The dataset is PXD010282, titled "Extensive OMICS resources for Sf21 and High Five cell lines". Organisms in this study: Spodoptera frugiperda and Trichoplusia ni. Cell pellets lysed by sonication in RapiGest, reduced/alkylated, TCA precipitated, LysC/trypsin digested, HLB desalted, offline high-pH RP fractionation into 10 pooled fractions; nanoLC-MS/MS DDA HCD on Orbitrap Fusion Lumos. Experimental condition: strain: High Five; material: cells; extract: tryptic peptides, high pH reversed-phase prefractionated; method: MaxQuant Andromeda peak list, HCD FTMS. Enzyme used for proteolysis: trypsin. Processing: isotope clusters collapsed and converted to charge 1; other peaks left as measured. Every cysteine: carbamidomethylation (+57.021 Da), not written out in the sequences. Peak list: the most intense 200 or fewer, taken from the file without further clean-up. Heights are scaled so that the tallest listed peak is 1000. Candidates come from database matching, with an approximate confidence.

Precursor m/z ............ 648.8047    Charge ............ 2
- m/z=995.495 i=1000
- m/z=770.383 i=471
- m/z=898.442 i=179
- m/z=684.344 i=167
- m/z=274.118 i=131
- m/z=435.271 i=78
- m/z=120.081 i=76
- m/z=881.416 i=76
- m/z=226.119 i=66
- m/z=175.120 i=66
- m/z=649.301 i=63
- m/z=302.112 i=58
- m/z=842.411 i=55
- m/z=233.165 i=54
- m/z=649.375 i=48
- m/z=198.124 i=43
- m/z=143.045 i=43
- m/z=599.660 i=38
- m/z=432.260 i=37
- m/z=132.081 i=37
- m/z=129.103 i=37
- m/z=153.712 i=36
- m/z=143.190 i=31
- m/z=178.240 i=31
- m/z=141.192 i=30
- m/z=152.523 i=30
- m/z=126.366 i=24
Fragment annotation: 120.081 [imm F], 175.120 [y1], 198.124 [internal-PQ-CO], 226.119 [internal-PQ], 274.118 [a2], 302.112 [b2], 435.271 [y3], 770.383 [y6], 881.416 [y7-NH3], 898.442 [y7], 995.495 [y8]
Leading candidate: DWPQGYDLFR 99%
Molecular formula: C61H81N15O17
Calculated mass: 1295.5935 Da
Matched intensity: 75%
Backbone bonds with an ion: 5 of 9
From protein: Electron transfer flavoprotein regulatory factor 1 (LOC113497242, A0A7E5VVZ9)
Location: 22-31
Taxon: Trichoplusia ni
Observed mass: 1295.595 Da
Order not fixed by the main ion series: D1-W2, G5-D7, L8-F9